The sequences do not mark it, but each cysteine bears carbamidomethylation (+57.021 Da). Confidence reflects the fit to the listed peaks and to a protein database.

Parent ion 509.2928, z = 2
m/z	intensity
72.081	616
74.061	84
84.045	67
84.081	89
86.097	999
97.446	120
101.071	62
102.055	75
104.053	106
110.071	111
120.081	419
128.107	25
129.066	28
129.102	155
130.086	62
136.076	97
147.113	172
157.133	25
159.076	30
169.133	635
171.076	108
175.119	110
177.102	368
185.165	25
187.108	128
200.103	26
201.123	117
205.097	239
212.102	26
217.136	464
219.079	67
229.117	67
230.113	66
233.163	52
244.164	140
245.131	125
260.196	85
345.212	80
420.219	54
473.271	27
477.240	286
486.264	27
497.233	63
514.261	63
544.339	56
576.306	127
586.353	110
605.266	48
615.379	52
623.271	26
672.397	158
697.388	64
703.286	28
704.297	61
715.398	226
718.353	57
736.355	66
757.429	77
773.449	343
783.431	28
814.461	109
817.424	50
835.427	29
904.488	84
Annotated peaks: Imm-T (74.061) | Imm-K-NH3 (84.081) | Imm-L/I (86.097) | Imm-M (104.053) | y1-H2O (129.102) | y1-NH3 (130.086) | y1 (147.113) | TGA-H2O internal (212.102) | a2 (217.136) | TGA internal (230.113) | b2 (245.131) | y2 (260.196) | y5 (544.339) | y6 (615.379) | y7 (672.397) | y8 (773.449) | y9 (904.488)
Rank 1: LMTGAGNILK
Confidence: 0.99
Mods: none
Theoretical neutral mass: 1016.5689 Da
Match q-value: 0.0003
Order not shown by the fragments: G6-I8

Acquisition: The sample was prepared from Mus musculus. Proteins were digested with trypsin. Instrument = Q Exactive Plus; fragmentation = HCD.